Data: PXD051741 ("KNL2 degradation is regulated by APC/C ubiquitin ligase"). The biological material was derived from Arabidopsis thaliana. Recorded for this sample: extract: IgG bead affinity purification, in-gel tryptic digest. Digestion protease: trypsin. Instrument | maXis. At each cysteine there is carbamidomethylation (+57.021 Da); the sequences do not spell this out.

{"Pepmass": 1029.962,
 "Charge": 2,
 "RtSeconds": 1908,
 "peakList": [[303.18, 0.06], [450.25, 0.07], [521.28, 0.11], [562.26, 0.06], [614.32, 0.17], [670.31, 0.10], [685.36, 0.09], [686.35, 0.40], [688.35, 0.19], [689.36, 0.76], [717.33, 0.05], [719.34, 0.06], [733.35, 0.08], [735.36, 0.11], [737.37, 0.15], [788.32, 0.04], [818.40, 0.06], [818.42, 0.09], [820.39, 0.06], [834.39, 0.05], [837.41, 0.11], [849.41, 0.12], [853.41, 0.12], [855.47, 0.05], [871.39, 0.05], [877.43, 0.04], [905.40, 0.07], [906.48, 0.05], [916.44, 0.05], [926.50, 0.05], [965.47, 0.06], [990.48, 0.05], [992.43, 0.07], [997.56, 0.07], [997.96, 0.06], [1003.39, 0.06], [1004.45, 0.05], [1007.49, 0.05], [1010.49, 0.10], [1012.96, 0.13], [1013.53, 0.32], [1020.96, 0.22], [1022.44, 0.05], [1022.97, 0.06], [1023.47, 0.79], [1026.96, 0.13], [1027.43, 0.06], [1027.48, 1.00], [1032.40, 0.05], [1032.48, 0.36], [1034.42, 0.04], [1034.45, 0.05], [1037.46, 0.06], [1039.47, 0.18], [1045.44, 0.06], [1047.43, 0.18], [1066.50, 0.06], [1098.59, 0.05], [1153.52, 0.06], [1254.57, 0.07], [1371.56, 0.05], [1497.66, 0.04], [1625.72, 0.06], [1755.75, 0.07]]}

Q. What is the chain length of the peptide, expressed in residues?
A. Residue count: 18.

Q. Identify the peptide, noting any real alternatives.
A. {"FTANQNETSTM(+15.99)EPAAFQR": 0.99}

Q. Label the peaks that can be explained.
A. 689.36 (y6) | 1020.96 (precursor-H2O^2) | 521.28 (y4) | 818.42 (y7) | 450.25 (y3) | 1254.57 (y11) | 1153.52 (y10) | 562.26 (b5) | 997.96 (precursor-CH4SO^2) | 303.18 (y2) | 1066.50 (y9) | 1625.72 (y14) | 788.32 (b7-NH3) | 1497.66 (y13)

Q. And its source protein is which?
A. Peroxisomal membrane protein PEX14 (PEX14, Q9FXT6), residues 407 to 424 (other genes whose proteins hold it: 2).

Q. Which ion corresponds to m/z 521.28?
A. At m/z 521.28: y4, corresponding to the last 4 residues (AFQR), charge 1+.

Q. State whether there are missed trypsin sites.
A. Missed sites: 0.

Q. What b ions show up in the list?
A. b5.